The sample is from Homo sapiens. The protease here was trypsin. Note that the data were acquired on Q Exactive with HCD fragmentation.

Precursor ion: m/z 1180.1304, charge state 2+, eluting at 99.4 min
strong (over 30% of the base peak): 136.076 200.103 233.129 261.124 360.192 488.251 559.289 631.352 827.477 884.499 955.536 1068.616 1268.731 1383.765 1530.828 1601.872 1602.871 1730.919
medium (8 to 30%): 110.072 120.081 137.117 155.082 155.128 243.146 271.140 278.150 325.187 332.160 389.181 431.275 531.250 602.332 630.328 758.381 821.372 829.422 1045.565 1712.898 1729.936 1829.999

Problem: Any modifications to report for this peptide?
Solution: Yes. Modification(s): a heavy SILAC label on K23.

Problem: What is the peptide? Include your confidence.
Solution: {"AGAAPYVQAFDSLLAGPVAEYLK(+8)": 0.99}

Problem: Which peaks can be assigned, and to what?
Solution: 120.081 Imm-F, 136.076 Imm-Y, 137.117 y1-H2O, 155.082 internal-GP, 155.128 y1, 200.103 b3, 233.129 internal-PY-CO, 243.146 a4, 261.124 internal-PY, 271.140 b4, 325.187 internal-AGPV, 332.160 internal-APY, 360.192 internal-PYV, 431.275 y3, 488.251 internal-PYVQ, 559.289 internal-PYVQA, 602.332 a7, 630.328 b7, 631.352 y5, 758.381 b8, 827.477 y7, 829.422 b9, 884.499 y8, 955.536 y9, 1068.616 y10, 1268.731 y12, 1383.765 y13, 1530.828 y14, 1601.872 y15, 1602.871 y15 isotope, 1712.898 y16-NH3, 1729.936 y16

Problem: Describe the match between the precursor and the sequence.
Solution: Since the calculated m/z is 1180.1248, the error works out to +4.7 ppm.

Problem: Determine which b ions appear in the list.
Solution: b3, b4, b7, b8 and b9.

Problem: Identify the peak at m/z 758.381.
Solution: The peak at m/z 758.381 comes from b8, that is, the first 8 residues (AGAAPYVQ), charge 1+.

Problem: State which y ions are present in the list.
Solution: y1, y3, y5, y7, y8, y9, y10, y12, y13, y14, y15 and y16.